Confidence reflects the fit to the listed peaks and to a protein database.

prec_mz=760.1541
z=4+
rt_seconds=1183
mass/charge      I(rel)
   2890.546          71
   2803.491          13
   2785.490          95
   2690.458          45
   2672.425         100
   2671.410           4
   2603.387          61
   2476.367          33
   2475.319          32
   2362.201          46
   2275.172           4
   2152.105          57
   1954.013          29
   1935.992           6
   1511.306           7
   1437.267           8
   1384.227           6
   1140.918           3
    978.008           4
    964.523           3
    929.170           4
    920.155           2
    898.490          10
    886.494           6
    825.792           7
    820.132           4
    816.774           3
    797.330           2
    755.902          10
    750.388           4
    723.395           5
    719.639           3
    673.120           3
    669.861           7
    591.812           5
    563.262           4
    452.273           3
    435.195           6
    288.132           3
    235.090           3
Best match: ATRDIKSGDNVFVHGIAATPTPLLQSLSE (high, 90%)
Mods: none
Precursor mass error: -0.2 ppm
Matched intensity: 77%
Cleavages seen: 8 of 28
From protein: Acetyl-CoA hydrolase (acer-1, Q18599)
Protein positions: 46-74
Measured neutral mass: 3036.587 Da
Peak labels: 235.090 y2; 563.262 y5; 750.388 b22³⁺; 755.902 prec-NH3⁴⁺; 825.792 b24³⁺; 886.494 y8; 1437.267 b28-NH3²⁺; 1935.992 b19-H2O; 1954.013 b19; 2152.105 b21; 2475.319 b24; 2603.387 b25; 2672.425 b26-H2O; 2690.458 b26; 2785.490 b27-H2O; 2803.491 b27; 2890.546 b28

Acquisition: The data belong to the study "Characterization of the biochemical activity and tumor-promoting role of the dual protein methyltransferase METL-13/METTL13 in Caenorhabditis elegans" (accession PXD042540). Sample organism: Caenorhabditis elegans. Proteins were proteolysed with Glu-C.